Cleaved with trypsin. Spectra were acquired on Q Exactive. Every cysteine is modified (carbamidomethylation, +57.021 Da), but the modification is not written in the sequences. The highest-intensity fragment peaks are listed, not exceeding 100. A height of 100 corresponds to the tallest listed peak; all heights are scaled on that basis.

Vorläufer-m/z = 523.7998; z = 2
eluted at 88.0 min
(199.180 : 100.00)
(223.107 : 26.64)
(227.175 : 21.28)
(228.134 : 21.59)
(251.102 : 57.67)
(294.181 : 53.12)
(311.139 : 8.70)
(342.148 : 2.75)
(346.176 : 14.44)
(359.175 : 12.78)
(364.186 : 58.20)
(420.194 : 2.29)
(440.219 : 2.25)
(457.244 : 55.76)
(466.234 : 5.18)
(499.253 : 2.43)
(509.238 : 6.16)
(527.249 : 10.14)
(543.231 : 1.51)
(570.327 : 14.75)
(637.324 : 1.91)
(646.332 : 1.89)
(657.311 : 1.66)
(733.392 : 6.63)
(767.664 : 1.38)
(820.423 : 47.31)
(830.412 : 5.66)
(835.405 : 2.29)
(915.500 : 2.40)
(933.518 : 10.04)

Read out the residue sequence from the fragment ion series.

The precursor m/z of 523.7998 at charge 2+ translates to a neutral mass of 1045.585 Da.

y series | from C-terminus | start H2O + H+ (19.018):
y2 294.181: +275.163 = tentatively F + K, order unknown
y3 457.244: +163.063 = Y
y4 570.327: +113.083 = L/I
y5 733.392: +163.065 = Y
y6 820.423: +87.031 = S
Spacing between the final y ion and MH+: 226.17 = tentatively L/I + L/I

Partial sequence: <226.17>SYLY<275.163>. L is written for L/I.

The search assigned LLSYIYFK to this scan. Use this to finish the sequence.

226.17 Da is LL, whose residues add up to 226.168.
275.163 Da is FK, whose residues add up to 275.163.
Total: 1045.585 Da calculated, 1045.585 Da from the precursor.

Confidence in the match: 99%
Assigned peaks:
199.180,a2
223.107,int SY-CO
227.175,b2
251.102,int SY
294.181,y2
311.139,int YF
346.176,int LSY-H2O
364.186,int LSY
440.219,y3-NH3
457.244,y3
527.249,int SYIY
570.327,y4
733.392,y5
820.423,y6
915.500,y7-H2O